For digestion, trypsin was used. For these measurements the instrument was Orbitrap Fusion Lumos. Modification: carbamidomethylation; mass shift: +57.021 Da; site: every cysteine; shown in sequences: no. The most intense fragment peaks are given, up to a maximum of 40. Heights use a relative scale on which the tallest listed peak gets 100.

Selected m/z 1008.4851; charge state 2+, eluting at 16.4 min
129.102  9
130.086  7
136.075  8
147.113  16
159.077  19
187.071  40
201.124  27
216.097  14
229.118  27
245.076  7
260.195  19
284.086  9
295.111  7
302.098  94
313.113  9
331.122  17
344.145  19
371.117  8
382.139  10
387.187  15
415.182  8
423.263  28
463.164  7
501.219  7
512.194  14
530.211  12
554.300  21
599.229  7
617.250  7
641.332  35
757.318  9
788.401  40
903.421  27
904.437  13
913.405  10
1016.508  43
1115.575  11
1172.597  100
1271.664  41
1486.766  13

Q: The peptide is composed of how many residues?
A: A total of 18 residues.

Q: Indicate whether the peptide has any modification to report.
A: No modification to report.

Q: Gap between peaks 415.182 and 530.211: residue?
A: Between the peaks lies a gap of 115.029, matching aspartate (D), for which the residue mass is 115.027.

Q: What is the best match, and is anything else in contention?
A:
#1 GEDLDSQVGVIDFSMYLK: secure

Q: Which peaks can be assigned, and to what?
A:
147.113  y1
260.195  y2
423.263  y3
554.300  y4
641.332  y5
788.401  y6
903.421  y7
1016.508  y8
1115.575  y9
1172.597  y10
1271.664  y11
1486.766  y13
187.071  b2
302.098  b3
415.182  b4
530.211  b5
617.250  b6
129.102  y1-H2O
130.086  y1-NH3
284.086  b3-H2O
512.194  b5-H2O
599.229  b6-H2O
159.077  a2
387.187  a4
201.124  internal DL-CO
216.097  internal SQ
229.118  internal DL
245.076  internal ED
295.111  internal MY
313.113  internal DSQ-H2O
331.122  internal DSQ
344.145  internal DLD
382.139  internal SMY
136.075  immonium Y

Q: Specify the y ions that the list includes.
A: y1, y2, y3, y4, y5, y6, y7, y8, y9, y10, y11 and y13.

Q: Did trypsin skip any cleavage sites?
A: Zero missed sites.

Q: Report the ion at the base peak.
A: m/z 1172.597 is identified as y10, representing the last 10 residues (GVIDFSMYLK), charge 1+.